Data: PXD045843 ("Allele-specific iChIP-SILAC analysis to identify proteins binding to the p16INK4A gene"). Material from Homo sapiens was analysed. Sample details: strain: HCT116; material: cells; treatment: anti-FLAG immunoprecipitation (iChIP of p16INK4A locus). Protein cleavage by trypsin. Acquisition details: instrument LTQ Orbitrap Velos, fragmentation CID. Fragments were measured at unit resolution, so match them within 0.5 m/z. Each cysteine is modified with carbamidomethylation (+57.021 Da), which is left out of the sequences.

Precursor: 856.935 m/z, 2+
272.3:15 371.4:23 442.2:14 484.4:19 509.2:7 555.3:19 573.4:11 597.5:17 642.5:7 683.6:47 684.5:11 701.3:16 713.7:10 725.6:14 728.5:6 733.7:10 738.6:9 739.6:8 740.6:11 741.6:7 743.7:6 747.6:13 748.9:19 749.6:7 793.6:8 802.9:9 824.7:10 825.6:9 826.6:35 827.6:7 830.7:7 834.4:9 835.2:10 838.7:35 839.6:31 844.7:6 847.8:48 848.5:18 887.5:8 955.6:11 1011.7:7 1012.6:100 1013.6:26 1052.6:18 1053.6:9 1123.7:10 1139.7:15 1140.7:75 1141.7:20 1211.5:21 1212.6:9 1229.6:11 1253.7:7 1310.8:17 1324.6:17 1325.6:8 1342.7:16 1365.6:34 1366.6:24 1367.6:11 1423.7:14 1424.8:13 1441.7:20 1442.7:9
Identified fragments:
ion	m/z
y2	272.3
y3	371.4
y4	484.4
y5	597.5
y6	725.6
y7	826.6
y8	955.6
y9	1012.6
y10	1140.7
y11	1253.7
y12	1310.8
y13++	713.7
y14++	748.9
b6	573.4
b7	701.3
b9	887.5
b12	1229.6
b13	1342.7
b14	1441.7
y10-NH3	1123.7
b5-H2O	442.2
b6-H2O	555.3
b14-H2O	1423.7
parent-H2O++	847.8
y7 iso1	827.6
y9 iso1	1013.6
y10 iso1	1141.7
b14-H2O iso1	1424.8
b14 iso1	1442.7
Call: ESADGLQGETQLLVSR[Label:13C(6)15N(4)], 99%
Formula: C64[13C]6H119N17[15N]4O28 | Calculated mass: 1711.8616 Da | Backbone bonds with an ion: 13 of 15 | Source protein: Proliferation marker protein Ki-67 (MKI67, P46013) | Location: 275-290 | Species: Homo sapiens | Order taken from the database: E1-S2, S15-R16